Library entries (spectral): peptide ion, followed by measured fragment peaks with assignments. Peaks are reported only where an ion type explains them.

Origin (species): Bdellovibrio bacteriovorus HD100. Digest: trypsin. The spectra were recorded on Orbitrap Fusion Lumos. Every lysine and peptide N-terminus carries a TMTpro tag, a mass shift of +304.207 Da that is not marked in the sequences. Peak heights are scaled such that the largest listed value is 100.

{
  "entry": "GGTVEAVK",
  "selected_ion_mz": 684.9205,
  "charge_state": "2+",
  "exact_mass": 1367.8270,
  "mz_values": [305.214, 362.235, 419.257, 451.320, 492.311, 502.294, 520.304, 550.388, 591.379, 601.361, 619.373, 621.424, 675.915, 720.418, 732.457, 748.415, 750.468, 791.458, 819.452, 849.535, 890.522, 918.520, 1007.602],
  "intensity_values": [21, 14, 9, 100, 5, 3, 39, 42, 10, 6, 38, 53, 16, 8, 5, 82, 38, 5, 91, 18, 11, 80, 13],
  "ann": ["cleaved tag", "b1", "b2", "y1", "a3", "b3-H2O", "b3", "y2", "a4", "b4-H2O", "b4", "y3", "parent-H2O^2", "a5", "y4-H2O", "b5", "y4", "a6", "b6", "y5", "a7", "b7", "y7"]
}
Assignment confidence: 99%

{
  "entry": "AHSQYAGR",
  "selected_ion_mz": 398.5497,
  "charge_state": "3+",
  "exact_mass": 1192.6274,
  "mz_values": [110.071, 175.119, 215.114, 257.159, 286.150, 291.670, 303.177, 305.215, 348.258, 355.698, 364.706, 376.251, 392.548, 400.693, 409.698, 449.214, 466.240, 485.315, 513.312, 577.272, 594.299, 600.343, 664.310, 681.330, 818.388],
  "intensity_values": [57, 12, 7, 27, 10, 6, 19, 12, 19, 13, 9, 100, 13, 14, 13, 10, 51, 10, 13, 24, 19, 6, 5, 49, 9],
  "ann": ["imm(H)", "y1", "y2-NH3", "b2^2", "y3-NH3", "b3-H2O^2", "y3", "cleaved tag", "a1", "b4-H2O^2", "b4^2", "b1", "parent-H2O^3", "y7-H2O^2", "y7^2", "y4-NH3", "y4", "a2", "b2", "y5-NH3", "y5", "b3", "y6-NH3", "y6", "y7"]
}
Assignment confidence: 99%

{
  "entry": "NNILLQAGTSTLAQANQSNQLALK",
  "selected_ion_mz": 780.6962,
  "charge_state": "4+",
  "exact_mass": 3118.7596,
  "mz_values": [200.103, 242.149, 243.109, 257.124, 313.185, 314.145, 330.140, 355.233, 419.257, 451.319, 533.299, 564.403, 618.389, 635.440, 646.383, 731.472, 748.522, 759.466, 844.555, 859.558, 872.550, 876.584, 973.603, 990.627, 1000.609, 1060.629, 1071.647, 1077.657, 1128.663, 1205.718, 1229.718, 1319.759, 1390.783, 1399.781],
  "intensity_values": [10, 12, 8, 2, 6, 6, 6, 4, 4, 88, 38, 77, 9, 91, 77, 4, 34, 100, 3, 4, 60, 8, 3, 7, 28, 3, 13, 10, 6, 3, 3, 4, 4, 2],
  "ann": ["QA internal", "LQ internal", "NQ internal", "QAG internal", "LQA internal", "QAN internal", "NQS internal", "LLQ internal", "b1", "y1", "b2", "y2", "a3", "y3", "b3", "a4", "y4", "b4", "a5", "y5-NH3", "b5", "y5", "y6-NH3", "y6", "b6", "y7-NH3", "b7", "y7", "b8", "y8", "b9", "y9", "y10", "b11-H2O"]
}
Assignment confidence: 99%

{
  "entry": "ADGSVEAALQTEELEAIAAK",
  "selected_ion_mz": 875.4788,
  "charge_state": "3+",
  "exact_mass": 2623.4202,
  "mz_values": [242.150, 305.215, 360.139, 451.320, 491.277, 522.357, 593.393, 635.331, 706.400, 706.474, 734.400, 777.516, 863.442, 906.553, 934.477, 1005.515, 1019.641, 1118.602, 1246.659],
  "intensity_values": [10, 17, 13, 81, 12, 91, 100, 17, 8, 37, 34, 23, 37, 19, 48, 80, 12, 66, 34],
  "ann": ["LQ internal", "cleaved tag", "TEE internal", "y1", "b2", "y2", "y3", "b4", "a5", "y4", "b5", "y5", "b6", "y6", "b7", "b8", "y7", "b9", "b10"]
}
Assignment confidence: 99%

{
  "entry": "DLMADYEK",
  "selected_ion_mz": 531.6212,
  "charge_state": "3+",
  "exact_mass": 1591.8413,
  "mz_values": [136.075, 251.102, 265.118, 279.096, 281.679, 293.113, 305.214, 318.111, 420.240, 434.290, 451.319, 505.330, 533.324, 562.351, 580.361, 636.367, 664.364, 707.409, 735.402, 743.427, 850.427, 858.451],
  "intensity_values": [66, 17, 6, 2, 7, 4, 15, 3, 42, 2, 100, 6, 86, 15, 57, 8, 53, 3, 13, 13, 64, 4],
  "ann": ["imm(Y)", "DY-CO internal", "YE-CO internal", "DY internal", "y2-H2O^2", "YE internal", "cleaved tag", "MAD internal", "b1", "y1-NH3", "y1", "a2", "b2", "y2-H2O", "y2", "a3", "b3", "a4", "b4", "y3", "b5", "y4"]
}
Assignment confidence: 99%